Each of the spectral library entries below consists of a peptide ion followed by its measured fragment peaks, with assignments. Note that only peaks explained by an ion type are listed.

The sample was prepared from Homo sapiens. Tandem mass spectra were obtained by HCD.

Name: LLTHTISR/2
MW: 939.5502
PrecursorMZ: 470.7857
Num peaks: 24
110.072 20 Imm-H
175.120 15 y1
199.181 59 a2
211.120 6 internal TH-CO
215.140 5 internal LT
227.176 30 b2
239.115 25 internal TH
245.125 6 y2-NH3
262.151 5 y2
298.170 20 y5-H2O^2+
307.176 44 y5^2+
348.694 34 y6-H2O^2+
357.699 41 y6^2+
375.237 18 y3
405.234 6 y7-H2O^2+
414.241 24 y7^2+
458.272 5 y4-H2O
461.780 22 prec-H2O^2+
476.284 79 y4
595.333 6 y5-H2O
613.344 47 y5
696.384 9 y6-H2O
714.392 100 y6
827.475 15 y7
Confidence: 99%

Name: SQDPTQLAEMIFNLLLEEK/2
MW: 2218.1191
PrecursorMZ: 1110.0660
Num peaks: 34
199.107 15 internal PT
216.098 40 b2
258.144 24 y2-H2O
276.155 37 y2
296.124 16 internal DPT-H2O
309.155 50 internal PTQ-H2O
314.098 22 b3-NH3
314.134 16 internal DPT
327.166 94 internal PTQ
331.125 66 b3
387.187 46 y3-H2O
405.197 42 y3
440.250 44 internal PTQL
442.192 34 internal QDPT
511.287 22 internal PTQLA
518.281 86 y4
529.223 14 b5
631.365 55 y5
639.272 21 b6-H2O
657.282 39 b6
744.451 24 y6
752.356 20 b7-H2O
753.346 25 b7-NH3
770.366 63 b7
841.400 24 b8
858.492 42 y7
945.006 21 y16^2+
970.445 13 b9
1005.560 87 y8
1118.644 53 y9
1249.685 54 y10
1378.728 59 y11
1449.765 100 y12
1562.848 41 y13
Confidence: 99%

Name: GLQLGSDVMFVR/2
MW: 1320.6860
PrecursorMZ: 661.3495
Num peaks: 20
143.118 26 a2
171.112 19 b2
175.119 12 y1
214.155 9 internal LQ-CO
242.150 8 internal LQ
271.175 3 a3
274.187 3 y2
299.171 46 b3
412.256 4 b4
421.256 10 y3
552.294 11 y4
567.293 21 y10-H2O^2+
651.363 25 y5
766.384 12 y6
853.419 18 y7
892.427 4 y8-H2O
910.444 100 y8
1023.530 51 y9
1134.567 3 y10-NH3
1151.595 4 y10
Confidence: 99%